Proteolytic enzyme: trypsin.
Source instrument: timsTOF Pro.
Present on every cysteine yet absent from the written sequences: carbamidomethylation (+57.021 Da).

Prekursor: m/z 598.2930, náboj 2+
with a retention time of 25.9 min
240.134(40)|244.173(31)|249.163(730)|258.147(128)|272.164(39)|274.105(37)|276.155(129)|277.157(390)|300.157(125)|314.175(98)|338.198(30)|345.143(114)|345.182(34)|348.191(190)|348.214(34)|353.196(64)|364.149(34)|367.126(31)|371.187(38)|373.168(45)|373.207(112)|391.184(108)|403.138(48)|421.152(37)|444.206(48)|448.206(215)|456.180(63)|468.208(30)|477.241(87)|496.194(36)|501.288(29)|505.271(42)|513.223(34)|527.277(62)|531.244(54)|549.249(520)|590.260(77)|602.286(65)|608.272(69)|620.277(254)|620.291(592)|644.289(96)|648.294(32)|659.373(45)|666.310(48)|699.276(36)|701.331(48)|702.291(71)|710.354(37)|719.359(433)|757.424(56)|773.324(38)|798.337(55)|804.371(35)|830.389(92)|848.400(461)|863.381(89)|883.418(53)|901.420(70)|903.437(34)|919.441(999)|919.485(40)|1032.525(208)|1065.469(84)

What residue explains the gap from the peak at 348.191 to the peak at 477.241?
Difference 129.050, in line with glutamate (E) (residue mass 129.043).

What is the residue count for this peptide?
The peptide is 11 residues long.

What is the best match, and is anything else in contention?
* YLAEVATGDEK - 99%

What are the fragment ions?
919.441 → y9
249.163 → a2
620.291 → y6
549.249 → y5
848.400 → y8
719.359 → y7
277.157 → b2
448.206 → y4
1032.525 → y10
348.191 → b3
276.155 → y2
258.147 → y2-H2O
300.157 → internal-AEV
345.143 → internal-ATGD
391.184 → y3
830.389 → y8-H2O
477.241 → b4
901.420 → y9-H2O
602.286 → y6-H2O
531.244 → y5-H2O
373.168 → y3-H2O
274.105 → internal-TGD

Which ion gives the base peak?
The signal at m/z 919.441 is annotated y9: the last 9 residues (AEVATGDEK), charge 1+.

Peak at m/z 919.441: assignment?
The ion y9 accounts for m/z 919.441: the last 9 residues (AEVATGDEK), charge 1+.

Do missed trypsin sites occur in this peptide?
No missed cleavages.